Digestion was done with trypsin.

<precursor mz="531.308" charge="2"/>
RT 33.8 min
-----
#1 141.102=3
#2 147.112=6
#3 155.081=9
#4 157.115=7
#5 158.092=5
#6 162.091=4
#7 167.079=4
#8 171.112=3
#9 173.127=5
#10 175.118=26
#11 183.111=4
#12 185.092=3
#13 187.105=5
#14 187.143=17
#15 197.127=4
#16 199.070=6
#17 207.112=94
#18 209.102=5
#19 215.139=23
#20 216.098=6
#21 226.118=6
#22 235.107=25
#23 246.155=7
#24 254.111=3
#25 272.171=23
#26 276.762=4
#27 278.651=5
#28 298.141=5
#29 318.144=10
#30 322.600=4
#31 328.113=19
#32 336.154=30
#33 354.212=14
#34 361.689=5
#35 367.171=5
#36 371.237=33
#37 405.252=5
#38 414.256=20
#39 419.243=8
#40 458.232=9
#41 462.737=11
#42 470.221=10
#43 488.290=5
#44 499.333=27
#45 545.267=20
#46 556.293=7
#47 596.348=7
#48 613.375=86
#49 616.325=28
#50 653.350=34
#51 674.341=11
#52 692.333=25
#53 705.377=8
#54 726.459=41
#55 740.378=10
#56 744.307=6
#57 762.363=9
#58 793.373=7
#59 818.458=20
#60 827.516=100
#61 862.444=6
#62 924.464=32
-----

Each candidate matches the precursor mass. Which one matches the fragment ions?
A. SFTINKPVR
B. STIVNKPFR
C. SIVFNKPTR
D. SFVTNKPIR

The answer is SFTINKPVR, option A. The b and y ion matches total 8 for A, 2 for B, 1 for C and 4 for D.

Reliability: confident, 99%
Assigned peaks:
158.092,y1-NH3
175.118,y1
187.143,int. TI-CO
197.127,int. PV
207.112,a2
215.139,int. TI
235.107,b2
318.144,b3-H2O
336.154,b3
354.212,y3-NH3
371.237,y3
405.252,y7-H2O++
414.256,y7++
499.333,y4
545.267,b5-H2O
596.348,y5-NH3
613.375,y5
674.341,b6-NH3
726.459,y6